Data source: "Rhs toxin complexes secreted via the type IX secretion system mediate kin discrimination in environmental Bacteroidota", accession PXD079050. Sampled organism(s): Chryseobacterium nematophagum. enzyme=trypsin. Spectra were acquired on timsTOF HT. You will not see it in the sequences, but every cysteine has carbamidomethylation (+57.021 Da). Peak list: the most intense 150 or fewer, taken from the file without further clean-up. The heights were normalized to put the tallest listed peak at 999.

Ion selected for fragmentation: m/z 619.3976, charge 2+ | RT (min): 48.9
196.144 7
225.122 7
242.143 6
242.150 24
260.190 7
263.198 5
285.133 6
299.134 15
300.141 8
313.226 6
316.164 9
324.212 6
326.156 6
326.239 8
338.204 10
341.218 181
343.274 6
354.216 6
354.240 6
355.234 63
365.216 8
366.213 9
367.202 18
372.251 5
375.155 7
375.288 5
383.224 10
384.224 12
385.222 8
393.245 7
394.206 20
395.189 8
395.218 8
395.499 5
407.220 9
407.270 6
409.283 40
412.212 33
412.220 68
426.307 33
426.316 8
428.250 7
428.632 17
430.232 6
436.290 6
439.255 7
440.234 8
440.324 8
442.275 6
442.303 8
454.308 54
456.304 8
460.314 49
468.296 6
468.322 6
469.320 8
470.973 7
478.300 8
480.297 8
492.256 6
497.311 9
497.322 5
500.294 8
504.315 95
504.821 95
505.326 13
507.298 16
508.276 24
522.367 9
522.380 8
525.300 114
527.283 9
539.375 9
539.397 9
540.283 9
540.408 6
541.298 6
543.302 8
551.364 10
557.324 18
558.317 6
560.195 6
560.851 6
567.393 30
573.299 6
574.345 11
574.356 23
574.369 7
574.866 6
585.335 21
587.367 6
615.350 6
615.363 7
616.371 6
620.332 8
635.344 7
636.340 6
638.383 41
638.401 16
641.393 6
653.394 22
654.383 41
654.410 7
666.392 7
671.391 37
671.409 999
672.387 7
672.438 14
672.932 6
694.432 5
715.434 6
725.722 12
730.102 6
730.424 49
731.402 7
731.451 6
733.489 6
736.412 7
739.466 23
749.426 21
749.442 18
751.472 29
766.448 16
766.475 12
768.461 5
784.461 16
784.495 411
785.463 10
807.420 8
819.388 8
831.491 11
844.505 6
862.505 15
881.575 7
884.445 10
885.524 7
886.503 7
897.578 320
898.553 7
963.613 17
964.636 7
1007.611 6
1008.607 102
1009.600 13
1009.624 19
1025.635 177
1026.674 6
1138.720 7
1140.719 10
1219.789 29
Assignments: y4 460.314 | y5 +N 574.356 | y6 +P 671.409 | y7 +I 784.495 | y8 +I 897.578 | y9 +Q 1025.635 | y10 +L 1138.720 | b3 +VLQ 341.218 | b4 +I 454.308 | b5 +I 567.393 | y4-H2O 442.303 | y5-NH3 557.324 | y6-H2O 653.394 | y6-NH3 654.383 | y7-H2O 766.475 | y9-NH3 1008.607 | y9-H2O(2+) 504.315 | b4-H2O 436.290 | a3 313.226 | a4 426.307 | int. LQ 242.150 | int. PNS 299.134 | int. LQI 355.234 | int. IPNS 412.220 | int. NSLI 428.250 | int. LQII 468.322 | int. PNSLI 525.300 | y9-H2O(2+) 13C 504.821 | y9-H2O(2+) 13C2 505.326
Proposed peptide: VLQIIPNSLIK
Probability: 99%
Molecular formula: C58H104N14O15
Mass error: +0.1 ppm
Explained intensity: 70%
Observed mass: 1236.781 Da